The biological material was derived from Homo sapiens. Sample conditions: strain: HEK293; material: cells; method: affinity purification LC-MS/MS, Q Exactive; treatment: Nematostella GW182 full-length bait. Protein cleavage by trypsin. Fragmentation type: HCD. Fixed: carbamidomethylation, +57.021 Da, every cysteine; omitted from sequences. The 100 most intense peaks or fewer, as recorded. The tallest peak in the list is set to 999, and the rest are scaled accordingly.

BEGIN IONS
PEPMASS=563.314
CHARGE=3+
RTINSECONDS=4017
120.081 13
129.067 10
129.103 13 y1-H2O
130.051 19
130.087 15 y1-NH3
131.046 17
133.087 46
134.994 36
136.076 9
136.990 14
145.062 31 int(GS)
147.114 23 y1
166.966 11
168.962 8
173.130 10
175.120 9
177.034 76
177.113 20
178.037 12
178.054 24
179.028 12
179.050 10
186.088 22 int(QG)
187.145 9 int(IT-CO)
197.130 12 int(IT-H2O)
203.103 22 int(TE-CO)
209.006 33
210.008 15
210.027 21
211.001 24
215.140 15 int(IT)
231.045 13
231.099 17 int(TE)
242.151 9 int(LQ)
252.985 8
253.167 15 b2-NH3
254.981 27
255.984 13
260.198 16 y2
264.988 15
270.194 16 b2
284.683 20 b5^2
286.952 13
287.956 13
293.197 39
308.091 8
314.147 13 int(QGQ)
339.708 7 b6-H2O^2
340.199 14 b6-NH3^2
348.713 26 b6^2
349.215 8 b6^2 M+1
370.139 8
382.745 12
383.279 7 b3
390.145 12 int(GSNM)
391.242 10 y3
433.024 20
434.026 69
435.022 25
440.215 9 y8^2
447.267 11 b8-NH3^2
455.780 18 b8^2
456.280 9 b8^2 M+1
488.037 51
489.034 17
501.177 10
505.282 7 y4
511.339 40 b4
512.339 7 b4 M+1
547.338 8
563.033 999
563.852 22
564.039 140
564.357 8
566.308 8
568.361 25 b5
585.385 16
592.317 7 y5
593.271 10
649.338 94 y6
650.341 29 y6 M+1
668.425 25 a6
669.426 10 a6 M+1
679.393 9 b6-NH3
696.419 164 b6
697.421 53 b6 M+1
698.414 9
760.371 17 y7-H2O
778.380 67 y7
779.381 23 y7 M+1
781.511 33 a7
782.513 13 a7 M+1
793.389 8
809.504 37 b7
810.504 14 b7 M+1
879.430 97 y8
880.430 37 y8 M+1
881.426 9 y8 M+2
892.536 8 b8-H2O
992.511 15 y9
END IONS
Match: LRLQGQITEGSNMIK (confidence 99%)
PTMs: none | Intensity explained: 38% | Bond coverage: 13 of 14 | Taxon: Homo sapiens | Measured neutral mass: 1686.920 Da | Order taken from the database: L1-R2